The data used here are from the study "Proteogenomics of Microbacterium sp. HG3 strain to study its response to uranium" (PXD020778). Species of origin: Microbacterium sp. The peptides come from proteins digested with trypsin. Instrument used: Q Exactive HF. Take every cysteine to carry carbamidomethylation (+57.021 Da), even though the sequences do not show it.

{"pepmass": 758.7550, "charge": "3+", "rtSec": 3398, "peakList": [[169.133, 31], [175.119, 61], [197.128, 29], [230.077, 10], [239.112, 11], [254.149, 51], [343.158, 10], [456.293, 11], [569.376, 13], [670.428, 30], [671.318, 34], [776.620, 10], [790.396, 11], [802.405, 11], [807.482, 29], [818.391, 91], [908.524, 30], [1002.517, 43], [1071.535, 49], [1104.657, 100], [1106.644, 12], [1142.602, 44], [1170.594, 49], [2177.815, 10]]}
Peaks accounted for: y1 at 175.119, y4 at 456.293, y5 at 569.376, y6 at 670.428, y7 at 807.482, y8 at 908.524, y10 at 1104.657, b8 at 671.318, b9 at 818.391, b12 at 1071.535, b13 at 1170.594, a9 at 790.396, a13 at 1142.602, int PV-CO at 169.133, int PV at 197.128, int TH at 239.112, int PVG at 254.149
Rank 1: RSNAGGGAFPVGVPVTHTIPALR
Posterior probability: 90%
Also possible: n/a
Mods: none
Calculated mass: 2273.2393 Da
Mass error: +1.7 ppm
Matched intensity: 86%
Neutral mass: 2273.243 Da
Stretches of unproven order: R1-A8, P10-G12, P14-V15, P20-L22